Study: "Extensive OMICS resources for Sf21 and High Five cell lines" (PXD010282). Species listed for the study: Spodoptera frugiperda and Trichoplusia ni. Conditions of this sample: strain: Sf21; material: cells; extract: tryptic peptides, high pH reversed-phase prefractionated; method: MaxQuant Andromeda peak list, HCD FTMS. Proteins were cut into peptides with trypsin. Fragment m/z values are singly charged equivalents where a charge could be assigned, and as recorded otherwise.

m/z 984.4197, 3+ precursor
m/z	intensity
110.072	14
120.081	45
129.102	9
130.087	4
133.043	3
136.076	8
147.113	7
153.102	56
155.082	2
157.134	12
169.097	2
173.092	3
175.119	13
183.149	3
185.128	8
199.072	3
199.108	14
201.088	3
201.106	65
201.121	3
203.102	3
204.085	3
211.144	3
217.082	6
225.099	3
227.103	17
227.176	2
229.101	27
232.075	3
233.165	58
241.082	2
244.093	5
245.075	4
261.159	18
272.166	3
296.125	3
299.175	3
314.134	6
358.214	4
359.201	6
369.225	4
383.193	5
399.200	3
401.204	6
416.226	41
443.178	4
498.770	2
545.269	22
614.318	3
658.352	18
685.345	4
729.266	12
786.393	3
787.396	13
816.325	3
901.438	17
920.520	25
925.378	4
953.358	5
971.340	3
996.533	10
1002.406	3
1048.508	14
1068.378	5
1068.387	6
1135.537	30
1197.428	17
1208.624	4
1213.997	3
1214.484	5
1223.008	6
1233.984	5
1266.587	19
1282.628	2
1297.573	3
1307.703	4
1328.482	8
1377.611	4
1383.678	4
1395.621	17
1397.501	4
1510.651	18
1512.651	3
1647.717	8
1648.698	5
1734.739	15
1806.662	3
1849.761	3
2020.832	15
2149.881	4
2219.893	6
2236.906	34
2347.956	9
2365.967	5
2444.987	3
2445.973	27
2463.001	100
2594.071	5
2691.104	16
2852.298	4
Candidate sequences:
- FIPMPESEGNDSHDEMSFNEIEGPSR (firm)
Mass error: -0.4 ppm
Intensity explained: 72%
Stretches of unproven order: F1-I2, G9-N10, P24-S25
What each peak is:
m/z 175.119: y_1
m/z 359.201: y_3
m/z 416.226: y_4
m/z 545.269: y_5
m/z 658.352: y_6
m/z 787.396: y_7
m/z 901.438: y_8
m/z 1048.508: y_9
m/z 1135.537: y_10
m/z 1266.587: y_11
m/z 1395.621: y_12
m/z 1510.651: y_13
m/z 1647.717: y_14
m/z 1734.739: y_15
m/z 1849.761: y_16
m/z 925.378: y_16^2+
m/z 2020.832: y_18
m/z 2149.881: y_19
m/z 2236.906: y_20
m/z 2365.967: y_21
m/z 2463.001: y_22
m/z 2691.104: y_24
m/z 261.159: b_2
m/z 358.214: b_3
m/z 399.200: y_4-17
m/z 1377.611: y_12-18
m/z 1002.406: y_18-17^2+
m/z 2219.893: y_20-17
m/z 2347.956: y_21-18
m/z 2444.987: y_22-18
m/z 2445.973: y_22-17
m/z 1223.008: y_22-18^2+
m/z 233.165: a_2
m/z 155.082: internal-GP
m/z 183.149: internal-IP-28
m/z 199.072: internal-ES-18
m/z 199.108: internal-PE-28
m/z 201.106: internal-PM-28
m/z 211.144: internal-IP
m/z 217.082: internal-ES
m/z 225.099: internal-SH
m/z 227.103: internal-PE
m/z 229.101: internal-PM
m/z 244.093: internal-NE
m/z 245.075: internal-DE
m/z 296.125: internal-PES-18
m/z 314.134: internal-PES
m/z 443.178: internal-PESE
m/z 110.072: immonium H
m/z 120.081: immonium F